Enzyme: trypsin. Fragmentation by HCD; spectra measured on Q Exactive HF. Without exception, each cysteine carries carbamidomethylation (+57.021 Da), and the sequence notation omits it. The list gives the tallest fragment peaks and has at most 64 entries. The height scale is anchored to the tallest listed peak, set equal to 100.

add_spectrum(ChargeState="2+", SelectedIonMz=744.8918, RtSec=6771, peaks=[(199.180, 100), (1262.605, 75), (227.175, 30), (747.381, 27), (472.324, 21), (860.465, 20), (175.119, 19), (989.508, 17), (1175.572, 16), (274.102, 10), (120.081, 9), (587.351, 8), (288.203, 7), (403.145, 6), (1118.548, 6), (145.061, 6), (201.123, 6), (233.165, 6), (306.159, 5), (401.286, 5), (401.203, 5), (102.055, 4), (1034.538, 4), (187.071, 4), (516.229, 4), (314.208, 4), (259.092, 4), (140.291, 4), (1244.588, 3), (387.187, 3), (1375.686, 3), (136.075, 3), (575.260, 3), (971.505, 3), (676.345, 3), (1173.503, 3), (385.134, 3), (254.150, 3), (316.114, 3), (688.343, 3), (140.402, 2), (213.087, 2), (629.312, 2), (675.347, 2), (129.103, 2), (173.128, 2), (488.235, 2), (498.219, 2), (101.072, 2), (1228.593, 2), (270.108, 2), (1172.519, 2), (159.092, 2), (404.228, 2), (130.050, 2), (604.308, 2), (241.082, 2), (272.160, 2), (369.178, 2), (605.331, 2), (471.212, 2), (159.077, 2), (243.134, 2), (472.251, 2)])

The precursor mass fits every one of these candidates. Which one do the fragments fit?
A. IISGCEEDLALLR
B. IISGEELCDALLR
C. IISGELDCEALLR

IISGEELCDALLR, labeled B. Counting the matched b and y ions gives 11 for A, 16 for B and 12 for C.

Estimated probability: 99%
Annotated peaks: y1 = 175.119 | y2 = 288.203 | y3 = 401.286 | y4 = 472.324 | y5 = 587.351 | y6 = 747.381 | y7 = 860.465 | y8 = 989.508 | y9 = 1118.548 | y10 = 1175.572 | y11 = 1262.605 | y12 = 1375.686 | y12++ = 688.343 | b2 = 227.175 | b3 = 314.208 | b6 = 629.312 | y8-H2O = 971.505 | y11-H2O = 1244.588 | a2 = 199.180 | int(SG) = 145.061 | int(GE-CO) = 159.077 | int(IS-CO) = 173.128 | int(GE) = 187.071 | int(IS) = 201.123 | int(EE-H2O) = 241.082 | int(EL) = 243.134 | int(EE) = 259.092 | int(SGE) = 274.102 | int(GEE) = 316.114 | int(ISGE) = 387.187 | int(SGEE) = 403.145 | imm E = 102.055